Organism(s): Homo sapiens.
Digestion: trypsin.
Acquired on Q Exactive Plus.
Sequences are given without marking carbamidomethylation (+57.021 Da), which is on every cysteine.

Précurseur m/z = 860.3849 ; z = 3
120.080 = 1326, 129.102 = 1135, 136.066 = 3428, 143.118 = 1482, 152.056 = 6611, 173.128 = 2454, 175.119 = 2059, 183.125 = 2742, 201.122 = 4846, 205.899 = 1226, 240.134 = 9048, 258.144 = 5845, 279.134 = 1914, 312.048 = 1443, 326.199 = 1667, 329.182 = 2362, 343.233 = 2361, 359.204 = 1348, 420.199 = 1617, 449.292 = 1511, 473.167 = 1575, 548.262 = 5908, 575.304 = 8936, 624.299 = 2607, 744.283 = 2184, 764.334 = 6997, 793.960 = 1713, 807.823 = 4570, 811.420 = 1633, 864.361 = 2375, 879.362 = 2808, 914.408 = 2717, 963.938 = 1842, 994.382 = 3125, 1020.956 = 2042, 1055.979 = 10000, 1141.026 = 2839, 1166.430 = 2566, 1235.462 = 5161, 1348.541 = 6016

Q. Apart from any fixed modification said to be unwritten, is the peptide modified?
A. Yes, list phosphorylation on S13.

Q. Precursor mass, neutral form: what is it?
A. 2578.133 Da, the result of (m/z minus 1.00728) times 3.

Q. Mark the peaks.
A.
173.128	a(2)
175.119	y(1)
201.122	b(2)
240.134	b(3)-H2O
258.144	b(3)
329.182	int(SGLA)
420.199	y(3)
548.262	y(4)
764.334	y(6)
807.823	y(14)-H3PO4(2+)
864.361	y(15)-H3PO4(2+)
879.362	y(7)
994.382	y(8)
1055.979	y(19)-H3PO4(2+)
1141.026	y(21)-H3PO4(2+)
1166.430	y(10)
1235.462	y(11)-H3PO4
1348.541	y(12)-H3PO4

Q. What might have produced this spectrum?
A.
- LSGLANVVLHELS(ph)GDDDTDQNMR 99%

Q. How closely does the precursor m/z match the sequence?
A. By calculation the m/z is 860.3863, which means an error of -1.6 ppm.

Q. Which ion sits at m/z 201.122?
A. m/z 201.122 is due to b(2), that is, the first 2 residues (LS), charge 1+.